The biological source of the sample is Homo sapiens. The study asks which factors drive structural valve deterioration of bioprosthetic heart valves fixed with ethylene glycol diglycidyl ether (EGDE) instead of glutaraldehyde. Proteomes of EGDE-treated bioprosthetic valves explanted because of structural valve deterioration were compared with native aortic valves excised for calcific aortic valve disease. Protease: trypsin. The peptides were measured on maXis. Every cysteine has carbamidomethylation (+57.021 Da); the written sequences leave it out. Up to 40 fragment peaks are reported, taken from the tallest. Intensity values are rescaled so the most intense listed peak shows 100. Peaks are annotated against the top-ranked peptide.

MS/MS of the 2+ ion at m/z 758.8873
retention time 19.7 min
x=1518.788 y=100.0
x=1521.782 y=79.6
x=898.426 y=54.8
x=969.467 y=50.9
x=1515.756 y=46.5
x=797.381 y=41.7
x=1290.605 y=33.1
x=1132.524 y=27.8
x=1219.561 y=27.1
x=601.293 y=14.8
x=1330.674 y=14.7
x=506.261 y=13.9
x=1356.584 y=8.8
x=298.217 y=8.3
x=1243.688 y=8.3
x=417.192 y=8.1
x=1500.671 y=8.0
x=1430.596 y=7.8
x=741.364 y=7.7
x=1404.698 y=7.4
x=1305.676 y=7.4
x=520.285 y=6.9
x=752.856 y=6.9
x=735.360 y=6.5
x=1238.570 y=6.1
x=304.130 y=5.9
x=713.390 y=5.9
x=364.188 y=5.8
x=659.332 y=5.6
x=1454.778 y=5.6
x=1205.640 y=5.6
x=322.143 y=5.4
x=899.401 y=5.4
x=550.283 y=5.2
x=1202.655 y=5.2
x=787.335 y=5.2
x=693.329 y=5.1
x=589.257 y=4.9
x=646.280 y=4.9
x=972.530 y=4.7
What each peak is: 797.381 = y7, 898.426 = y8, 969.467 = y9, 1132.524 = y10, 1219.561 = y11, 1290.605 = y12, 298.217 = b3, 693.329 = y13-H2O^2, 304.130 = ASY-H2O internal, 322.143 = ASY internal
Candidate peptides: {"ILASYATGSSVEYR": "90%"}
Formula: C67H105N17O23
Error: +2.1 ppm
Protein: Coagulation factor XIII B chain (F13B, P05160)
Location: 411-424
Observed mass: 1515.760 Da
Stretches of unproven order: G8-R14